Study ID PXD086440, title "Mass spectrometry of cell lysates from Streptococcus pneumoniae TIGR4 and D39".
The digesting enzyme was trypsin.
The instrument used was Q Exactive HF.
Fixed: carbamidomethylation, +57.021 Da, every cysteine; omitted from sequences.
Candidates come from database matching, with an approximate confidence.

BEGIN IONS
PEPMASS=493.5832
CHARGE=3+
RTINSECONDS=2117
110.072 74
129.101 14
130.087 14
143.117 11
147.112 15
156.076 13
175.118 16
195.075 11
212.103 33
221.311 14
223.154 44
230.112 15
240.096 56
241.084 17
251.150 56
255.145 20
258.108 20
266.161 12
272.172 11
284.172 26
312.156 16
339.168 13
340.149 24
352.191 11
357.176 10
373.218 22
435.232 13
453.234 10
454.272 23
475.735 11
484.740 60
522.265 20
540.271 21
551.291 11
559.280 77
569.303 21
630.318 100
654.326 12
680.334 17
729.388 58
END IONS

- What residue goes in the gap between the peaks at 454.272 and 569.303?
  The two peaks differ by 115.031; this matches aspartate (D), residue mass 115.027.

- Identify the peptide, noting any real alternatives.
  HITTSNQQDGIHK
Est. probability: 0.99
Not ruled out: -

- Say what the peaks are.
  110.072 [immonium H]; 129.101 [y1-H2O]; 130.087 [y1-NH3]; 147.112 [y1]; 223.154 [a2]; 251.150 [b2]; 266.161 [y2-H2O]; 284.172 [y2]; 435.232 [b4-H2O]; 454.272 [y4]; 522.265 [b5-H2O]; 540.271 [b5]; 551.291 [y5-H2O]; 569.303 [y5]; 654.326 [b6]; 680.334 [y6-NH3]
Looks chimeric with: QEVAGETPR/2 at m/z 493.75, with 175.118 [y1]; 258.108 [b2]; 272.172 [y2]; 357.176 [b3]; 373.218 [y3]; 559.280 [y5]; 630.318 [y6]; 729.388 [y7]